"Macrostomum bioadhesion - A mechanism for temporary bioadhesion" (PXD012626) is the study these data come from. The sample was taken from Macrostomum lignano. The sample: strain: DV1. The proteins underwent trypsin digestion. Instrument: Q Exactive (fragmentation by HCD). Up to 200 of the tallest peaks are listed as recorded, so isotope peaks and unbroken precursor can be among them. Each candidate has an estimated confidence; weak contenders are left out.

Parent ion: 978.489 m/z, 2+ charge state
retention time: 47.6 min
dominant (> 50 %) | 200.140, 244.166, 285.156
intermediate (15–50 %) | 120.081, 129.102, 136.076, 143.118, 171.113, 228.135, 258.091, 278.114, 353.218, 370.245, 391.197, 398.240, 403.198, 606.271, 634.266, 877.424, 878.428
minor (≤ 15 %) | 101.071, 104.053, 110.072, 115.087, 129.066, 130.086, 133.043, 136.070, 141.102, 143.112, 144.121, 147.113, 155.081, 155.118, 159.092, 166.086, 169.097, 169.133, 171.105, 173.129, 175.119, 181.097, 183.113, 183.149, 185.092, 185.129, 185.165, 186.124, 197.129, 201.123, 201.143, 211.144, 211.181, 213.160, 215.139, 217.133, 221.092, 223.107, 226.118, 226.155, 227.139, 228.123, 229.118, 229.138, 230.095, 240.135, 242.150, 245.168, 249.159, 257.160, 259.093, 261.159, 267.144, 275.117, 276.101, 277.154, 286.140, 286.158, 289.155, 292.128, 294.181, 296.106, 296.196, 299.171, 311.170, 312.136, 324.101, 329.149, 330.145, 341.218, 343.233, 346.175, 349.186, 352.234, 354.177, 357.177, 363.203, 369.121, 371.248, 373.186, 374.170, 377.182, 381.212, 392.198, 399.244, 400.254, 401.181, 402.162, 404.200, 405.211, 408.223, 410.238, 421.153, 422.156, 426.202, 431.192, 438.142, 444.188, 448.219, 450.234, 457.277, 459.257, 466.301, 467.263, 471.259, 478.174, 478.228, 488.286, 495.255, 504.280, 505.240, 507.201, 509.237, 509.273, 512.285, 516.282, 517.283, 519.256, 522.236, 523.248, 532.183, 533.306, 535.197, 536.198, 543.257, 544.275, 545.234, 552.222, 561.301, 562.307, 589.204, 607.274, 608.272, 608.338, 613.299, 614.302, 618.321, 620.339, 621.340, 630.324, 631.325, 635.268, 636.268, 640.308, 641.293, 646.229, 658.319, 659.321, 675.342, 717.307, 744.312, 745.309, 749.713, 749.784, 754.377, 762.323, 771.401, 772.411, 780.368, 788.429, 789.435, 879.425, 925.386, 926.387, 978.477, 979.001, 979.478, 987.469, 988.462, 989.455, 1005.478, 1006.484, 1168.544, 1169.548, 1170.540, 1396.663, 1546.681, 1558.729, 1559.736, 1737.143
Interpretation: GLNIYNLYQPC[Carbamidomethyl]YGGVPK
P(correct): 99%
Modified residues: carbamidomethylation on C11
Molecular formula: C90H134N22O25S
Intensity explained: 66%
Cleavages seen: 15 of 16
Precursor neutral mass: 1954.963 Da
Peptide ends: one end was not made by the enzyme
Order taken from the database: G1-L2
Assigned peaks: immonium Q 101.071; y1-H2O+ 129.102; y1-NH3+ 130.086; immonium C(cam) 133.043; immonium Y 136.076; a2+ 143.118; a2+ M+1 144.121; y1+ 147.113; internal VP-CO 169.133; b2+ 171.113; internal VP 197.129; internal LN-CO 200.140; internal LN-CO M+1 201.143; internal YG 221.092; internal QP 226.118; y2-H2O+ 226.155; y2-NH3+ 227.139; internal LN 228.135; internal LN M+1 229.138; internal PC[Carbamidomethyl]-CO 230.095; y2+ 244.166; y2+ M+1 245.168; internal IY-CO 249.159; a3+ 257.160; internal PC[Carbamidomethyl] 258.091; internal PC[Carbamidomethyl] M+1 259.093; b3-H2O+ 267.144; internal IY 277.154; internal YN 278.114; b3+ 285.156; b3+ M+1 286.158; internal YQ 292.128; internal C[Carbamidomethyl]Y-CO 296.106; internal GGVP 311.170; internal C[Carbamidomethyl]Y 324.101; internal LNI 341.218; y3+ 343.233; a4+ 370.245; a4+ M+1 371.248; internal YGGV 377.182; b4-NH3+ 381.212; internal NIY 391.197; internal NIY M+1 392.198; b4+ 398.240; b4+ M+1 399.244; y4+ 400.254; internal LYQ 405.211; internal PC[Carbamidomethyl]Y 421.153; internal PC[Carbamidomethyl]Y M+1 422.156; internal C[Carbamidomethyl]YGG 438.142; y5+ 457.277; internal PC[Carbamidomethyl]YG 478.174; internal LNIY 504.280; internal NIYN 505.240; internal NLYQ 519.256; a5+ 533.306; internal PC[Carbamidomethyl]YGG 535.197; internal PC[Carbamidomethyl]YGG M+1 536.198; b5-NH3+ 544.275; b5+ 561.301; b5+ M+1 562.307; y6+ 620.339; y6+ M+1 621.340; internal PC[Carbamidomethyl]YGGV 634.266; internal PC[Carbamidomethyl]YGGV M+1 635.268; internal PC[Carbamidomethyl]YGGV M+2 636.268; b6-NH3+ 658.319; b6-NH3+ M+1 659.321; b6+ 675.342; b7-NH3+ 771.401; b7-NH3+ M+1 772.411; y7+ 780.368; b7+ 788.429; b7+ M+1 789.435; y8+ 877.424; y8+ M+1 878.428; y8+ M+2 879.425; y9-NH3+ 988.462; y9+ 1005.478; y9+ M+1 1006.484; y10+ 1168.544; y10+ M+1 1169.548; y13+ 1558.729; y13+ M+1 1559.736